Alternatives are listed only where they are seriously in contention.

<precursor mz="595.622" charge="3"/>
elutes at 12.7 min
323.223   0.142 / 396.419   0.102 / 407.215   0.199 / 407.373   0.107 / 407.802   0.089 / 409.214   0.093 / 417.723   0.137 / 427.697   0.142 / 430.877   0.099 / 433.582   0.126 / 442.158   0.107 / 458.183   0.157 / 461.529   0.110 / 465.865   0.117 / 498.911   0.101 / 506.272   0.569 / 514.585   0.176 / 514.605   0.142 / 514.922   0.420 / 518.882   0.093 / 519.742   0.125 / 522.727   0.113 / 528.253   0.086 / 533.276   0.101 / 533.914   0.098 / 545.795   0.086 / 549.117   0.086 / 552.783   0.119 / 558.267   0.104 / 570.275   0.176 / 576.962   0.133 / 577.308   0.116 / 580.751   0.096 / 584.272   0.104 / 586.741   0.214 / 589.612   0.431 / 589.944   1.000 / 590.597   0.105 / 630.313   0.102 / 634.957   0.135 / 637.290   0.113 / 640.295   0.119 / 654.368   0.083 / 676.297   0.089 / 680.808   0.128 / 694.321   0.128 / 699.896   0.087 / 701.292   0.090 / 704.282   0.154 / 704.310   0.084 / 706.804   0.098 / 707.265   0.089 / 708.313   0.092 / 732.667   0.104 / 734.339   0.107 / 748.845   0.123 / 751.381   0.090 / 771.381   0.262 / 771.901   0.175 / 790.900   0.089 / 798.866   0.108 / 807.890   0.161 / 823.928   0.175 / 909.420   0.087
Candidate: QDPWGHETKEAPGPVH (good)
Chemical formula: C79H113N23O25; Calculated mass: 1783.8278 Da; Bonds covered: 5 of 15; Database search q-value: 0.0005; From protein: P-selectin glycoprotein ligand 1 (Selplg, Q62170); Location: 21-36; Protein's organism: Mus musculus
Assigned peaks: y4 (409.214) | y5 +P (506.272) | y6 +A (577.308) | y8(2+) +KE (417.723) | y14(2+) (771.381) | y14(3+) (514.585) | b11(2+) (640.295) | b6-NH3 (704.282) | b13-H2O(2+) (708.313) | precursor-H2O(3+) (589.612) | precursor-NH3(3+) (589.944)

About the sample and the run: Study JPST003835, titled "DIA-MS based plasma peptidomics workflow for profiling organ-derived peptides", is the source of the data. The biological material was derived from Mus musculus. Experimental condition: material: plasma; extract: endogenous peptide extract. Undigested sample; no protease applied. The measurements were made on timsTOF HT.